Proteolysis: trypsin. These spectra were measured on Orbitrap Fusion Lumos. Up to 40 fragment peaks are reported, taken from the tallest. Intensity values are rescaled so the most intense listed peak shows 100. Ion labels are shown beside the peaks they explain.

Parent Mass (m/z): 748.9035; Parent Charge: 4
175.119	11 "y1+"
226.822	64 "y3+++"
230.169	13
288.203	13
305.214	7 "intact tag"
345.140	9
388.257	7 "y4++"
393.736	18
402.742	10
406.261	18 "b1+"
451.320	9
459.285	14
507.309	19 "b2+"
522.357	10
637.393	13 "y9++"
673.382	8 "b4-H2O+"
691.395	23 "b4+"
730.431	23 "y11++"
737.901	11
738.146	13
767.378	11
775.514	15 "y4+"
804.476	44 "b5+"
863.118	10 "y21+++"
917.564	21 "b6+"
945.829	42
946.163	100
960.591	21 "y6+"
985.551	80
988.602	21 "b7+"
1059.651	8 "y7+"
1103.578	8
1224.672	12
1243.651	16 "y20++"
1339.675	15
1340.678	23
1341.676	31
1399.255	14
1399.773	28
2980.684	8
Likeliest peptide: (+304.21)-TTPSIIAYTQDGETLVGQPAK(+304.21)R plus a calcium ion in place of two protons (+37.947 Da), site not determined [0.90]
Precursor neutral mass: 2991.585 Da